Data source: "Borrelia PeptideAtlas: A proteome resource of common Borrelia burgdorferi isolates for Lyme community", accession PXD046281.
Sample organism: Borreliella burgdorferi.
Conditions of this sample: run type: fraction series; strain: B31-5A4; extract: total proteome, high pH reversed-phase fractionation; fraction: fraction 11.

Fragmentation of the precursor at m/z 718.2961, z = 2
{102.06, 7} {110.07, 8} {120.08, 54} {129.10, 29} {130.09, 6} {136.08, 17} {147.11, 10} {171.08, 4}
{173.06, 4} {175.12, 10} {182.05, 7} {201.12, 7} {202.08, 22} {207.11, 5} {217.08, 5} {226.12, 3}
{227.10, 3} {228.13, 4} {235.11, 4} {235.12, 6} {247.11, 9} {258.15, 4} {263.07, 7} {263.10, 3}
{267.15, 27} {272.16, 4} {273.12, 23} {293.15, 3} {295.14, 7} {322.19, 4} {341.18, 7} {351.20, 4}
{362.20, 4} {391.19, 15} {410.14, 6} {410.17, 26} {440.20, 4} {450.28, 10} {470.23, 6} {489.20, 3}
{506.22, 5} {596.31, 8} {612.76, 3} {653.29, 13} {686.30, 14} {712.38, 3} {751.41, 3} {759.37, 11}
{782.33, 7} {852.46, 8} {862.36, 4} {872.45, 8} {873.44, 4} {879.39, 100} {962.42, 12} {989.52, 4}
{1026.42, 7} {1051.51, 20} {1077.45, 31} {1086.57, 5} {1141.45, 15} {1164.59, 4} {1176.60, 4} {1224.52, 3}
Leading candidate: FFDM[+15.9949]PEFDSER
Match confidence: 0.99
Runners-up: none in contention
Calculated mass: 1434.5762 Da
Precursor error: +1.0 ppm
Intensity explained: 57%
Bond coverage: 8 of 10
Measured neutral mass: 1434.578 Da
Labelled peaks: 102.06 immonium E; 120.08 immonium F; 175.12 y_1; 217.08 int. SE; 227.10 int. PE; 235.11 int. FD-CO; 263.07 int. DM[+15.9949]; 263.10 int. FD; 267.15 a_2; 295.14 b_2; 391.19 y_3; 410.14 int. FDM[+15.9949]; 410.17 b_3; 440.20 y_7(2+); 489.20 y_4-NH3; 506.22 y_4; 653.29 y_5; 686.30 prec-CH4SO(2+); 782.33 y_6; 862.36 y_7-NH3; 879.39 y_7; 962.42 y_8-CH4SO; 1026.42 y_8; 1077.45 y_9-CH4SO; 1141.45 y_9; 1224.52 y_10-CH4SO